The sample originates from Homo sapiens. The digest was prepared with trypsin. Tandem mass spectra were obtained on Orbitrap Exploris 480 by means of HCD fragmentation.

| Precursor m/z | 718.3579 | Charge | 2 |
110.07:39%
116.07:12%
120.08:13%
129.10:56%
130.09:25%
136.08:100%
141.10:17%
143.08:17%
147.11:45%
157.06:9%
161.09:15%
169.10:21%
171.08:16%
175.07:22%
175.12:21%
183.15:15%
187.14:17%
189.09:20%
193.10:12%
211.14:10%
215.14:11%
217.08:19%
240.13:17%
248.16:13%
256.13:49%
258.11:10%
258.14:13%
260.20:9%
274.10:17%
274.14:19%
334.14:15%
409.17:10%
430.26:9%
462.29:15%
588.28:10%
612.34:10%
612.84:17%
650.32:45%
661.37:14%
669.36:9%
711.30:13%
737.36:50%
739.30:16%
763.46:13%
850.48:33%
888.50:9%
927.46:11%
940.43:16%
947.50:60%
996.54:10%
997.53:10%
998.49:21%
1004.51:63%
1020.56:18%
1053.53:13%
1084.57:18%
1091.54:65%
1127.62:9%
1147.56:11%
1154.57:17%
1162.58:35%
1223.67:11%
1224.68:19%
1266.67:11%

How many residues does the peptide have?
14 residues long.

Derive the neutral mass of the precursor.
The m/z less the proton mass (1.00728), all multiplied by 2, is 1434.701 Da.

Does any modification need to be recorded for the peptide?
Negative.

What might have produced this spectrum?
* SSVASGPISPTNYR 99%

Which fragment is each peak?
{"Imm-Y": 136.08, "b2-18": 157.06, "b2": 175.07, "y1": 175.12, "SVA-18 internal": 240.13, "b3-18": 256.13, "SVA internal": 258.14, "b3": 274.14, "y5": 650.32, "y6": 737.36, "y8": 947.50, "y9": 1004.51, "y10": 1091.54, "y11": 1162.58}